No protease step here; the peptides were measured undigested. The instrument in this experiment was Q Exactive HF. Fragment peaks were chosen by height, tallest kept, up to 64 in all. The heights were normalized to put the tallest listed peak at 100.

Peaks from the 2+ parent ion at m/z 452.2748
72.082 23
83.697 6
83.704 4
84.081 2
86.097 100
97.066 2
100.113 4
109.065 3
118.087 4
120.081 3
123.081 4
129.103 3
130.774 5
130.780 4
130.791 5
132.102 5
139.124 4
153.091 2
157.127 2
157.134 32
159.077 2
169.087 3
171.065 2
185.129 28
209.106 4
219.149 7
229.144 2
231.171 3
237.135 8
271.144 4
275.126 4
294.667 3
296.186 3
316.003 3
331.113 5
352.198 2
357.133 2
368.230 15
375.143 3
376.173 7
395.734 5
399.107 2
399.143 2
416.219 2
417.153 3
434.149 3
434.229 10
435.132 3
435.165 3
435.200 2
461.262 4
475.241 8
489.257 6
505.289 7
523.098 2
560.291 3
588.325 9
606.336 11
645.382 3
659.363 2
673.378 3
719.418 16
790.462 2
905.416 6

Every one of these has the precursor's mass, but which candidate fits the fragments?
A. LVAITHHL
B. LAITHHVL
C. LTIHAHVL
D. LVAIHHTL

Option B. Match counts for b and y ions: 3 for A, 10 for B, 6 for C and 3 for D.

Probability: 0.99
Peak identities: 72.082 Imm-V | 86.097 Imm-L/I | 132.102 y1+ | 157.134 a2+ | 185.129 b2+ | 231.171 y2+ | 237.135 internal HV | 275.126 internal HH | 294.667 y5-H2O++ | 352.198 internal ITH | 368.230 y3+ | 376.173 internal THH | 395.734 y7++ | 475.241 internal THHV | 489.257 internal ITHH | 505.289 y4+ | 588.325 y5-H2O+ | 606.336 y5+ | 645.382 a6+ | 673.378 b6+ | 719.418 y6+ | 790.462 y7+